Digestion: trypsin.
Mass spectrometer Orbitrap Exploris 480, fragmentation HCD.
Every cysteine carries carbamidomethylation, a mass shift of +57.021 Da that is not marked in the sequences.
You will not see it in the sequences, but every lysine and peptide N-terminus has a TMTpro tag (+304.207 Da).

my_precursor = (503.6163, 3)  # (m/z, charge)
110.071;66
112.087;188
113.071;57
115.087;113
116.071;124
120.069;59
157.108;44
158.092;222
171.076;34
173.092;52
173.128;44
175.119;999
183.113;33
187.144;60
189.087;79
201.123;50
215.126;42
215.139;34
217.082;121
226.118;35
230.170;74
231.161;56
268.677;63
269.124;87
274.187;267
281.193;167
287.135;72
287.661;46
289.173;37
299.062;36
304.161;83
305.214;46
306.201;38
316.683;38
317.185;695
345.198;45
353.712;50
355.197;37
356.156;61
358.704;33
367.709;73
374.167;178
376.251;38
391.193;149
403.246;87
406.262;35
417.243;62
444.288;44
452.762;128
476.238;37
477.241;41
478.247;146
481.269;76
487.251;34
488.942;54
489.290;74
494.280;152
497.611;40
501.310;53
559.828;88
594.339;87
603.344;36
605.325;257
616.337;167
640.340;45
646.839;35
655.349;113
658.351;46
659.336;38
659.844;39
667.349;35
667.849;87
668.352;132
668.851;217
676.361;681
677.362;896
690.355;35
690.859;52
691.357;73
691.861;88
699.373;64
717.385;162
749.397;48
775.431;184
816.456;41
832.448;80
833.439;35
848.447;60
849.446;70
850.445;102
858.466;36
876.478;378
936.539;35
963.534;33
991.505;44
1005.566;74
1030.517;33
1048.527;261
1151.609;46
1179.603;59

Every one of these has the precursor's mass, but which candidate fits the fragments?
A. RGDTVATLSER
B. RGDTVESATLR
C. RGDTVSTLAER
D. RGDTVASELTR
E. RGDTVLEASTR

Option A, RGDTVATLSER. Matched fragment ions of the b and y series: 17 for A, 10 for B, 12 for C, 12 for D and 10 for E.

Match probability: 0.99
Matched peaks: 175.119 y1, 317.185 b3++, 676.361 y6, 876.478 y8, 1048.527 y10, 605.325 y5, 158.092 y1-NH3, 112.087 Imm-R-NH3, 775.431 y7, 374.167 y3-NH3, 616.337 b3-NH3, 717.385 b4-NH3, 494.280 b7-H2O++, 391.193 y3, 452.762 b6++, 217.082 int DT, 559.828 b8++, 594.339 b9-H2O++, 304.161 y2, 189.087 int DT-CO, 1005.566 b7, 367.709 b4++, 287.135 y2-NH3, 417.243 b5++, 187.144 int TL-CO, 231.161 b1++, 501.310 b2-NH3, 173.092 int AT, 201.123 int TV, 658.351 y6-H2O, 305.214 whole tag, 157.108 y1-H2O, 173.128 int TV-CO, 991.505 y9, 816.456 b5-NH3, 497.611 p-H2O+++, 659.336 y6-NH3, 603.344 b9++, 858.466 y8-H2O, 215.139 int TL, 487.251 y4-NH3, 1030.517 y10-H2O, 183.113 int TV-H2O, 358.704 b4-H2O++